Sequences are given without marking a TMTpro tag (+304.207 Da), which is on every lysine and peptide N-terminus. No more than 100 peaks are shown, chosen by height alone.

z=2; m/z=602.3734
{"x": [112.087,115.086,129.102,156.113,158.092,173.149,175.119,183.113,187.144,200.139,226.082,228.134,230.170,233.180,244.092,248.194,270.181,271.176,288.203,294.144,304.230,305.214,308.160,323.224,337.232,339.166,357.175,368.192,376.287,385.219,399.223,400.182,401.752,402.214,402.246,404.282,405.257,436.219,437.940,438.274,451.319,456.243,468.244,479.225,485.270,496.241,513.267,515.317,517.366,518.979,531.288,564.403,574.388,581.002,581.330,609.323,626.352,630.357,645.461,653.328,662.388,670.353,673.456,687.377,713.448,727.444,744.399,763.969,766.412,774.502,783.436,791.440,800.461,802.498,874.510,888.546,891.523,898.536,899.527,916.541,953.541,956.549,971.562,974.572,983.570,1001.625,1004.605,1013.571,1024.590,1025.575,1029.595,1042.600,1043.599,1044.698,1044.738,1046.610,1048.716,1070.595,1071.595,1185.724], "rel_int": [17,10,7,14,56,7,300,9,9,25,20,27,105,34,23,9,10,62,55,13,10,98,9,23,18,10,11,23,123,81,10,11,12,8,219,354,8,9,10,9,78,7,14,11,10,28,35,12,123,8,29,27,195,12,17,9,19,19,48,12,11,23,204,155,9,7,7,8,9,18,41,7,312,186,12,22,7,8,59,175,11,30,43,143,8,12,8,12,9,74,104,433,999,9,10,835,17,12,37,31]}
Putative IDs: {"VIGVENLR": "99%"}
PTMs: only the fixed ones
Theoretical neutral mass: 1202.7308 Da
Mass error: +1.2 ppm
Explained intensity: 46%
Backbone bonds with an ion: 7 of 7
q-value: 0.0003
Organism: Mus musculus
Residues whose order the peaks leave open: none
Ion assignments:
175.119,y1
288.203,y2
402.246,y3
531.288,y4
630.357,y5
687.377,y6
800.461,y7
404.282,b1
517.366,b2
574.388,b3
673.456,b4
802.498,b5
916.541,b6
158.092,y1-NH3
271.176,y2-NH3
385.219,y3-NH3
670.353,y6-NH3
783.436,y7-NH3
898.536,b6-H2O
376.287,a1
645.461,a4
774.502,a5
888.546,a6
200.139,int(NL-CO)
226.082,int(EN-H2O)
228.134,int(NL)
244.092,int(EN)
270.181,int(IGV)
339.166,int(ENL-H2O)
357.175,int(ENL)
399.223,int(IGVE)
400.182,int(GVEN)
456.243,int(VENL)
112.087,imm R-NH3
305.214,whole tag

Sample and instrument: organism=Mus musculus. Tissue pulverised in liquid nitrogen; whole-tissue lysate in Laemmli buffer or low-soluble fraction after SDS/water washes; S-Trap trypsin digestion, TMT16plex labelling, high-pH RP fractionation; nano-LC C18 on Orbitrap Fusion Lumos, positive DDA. Conditions of this sample: strain: C57BL/6J; genotype: wild type; mixed in run: ages 6, 15, 24 and 30 months. Protease used: trypsin. The mass spectrometer was Orbitrap Fusion Lumos.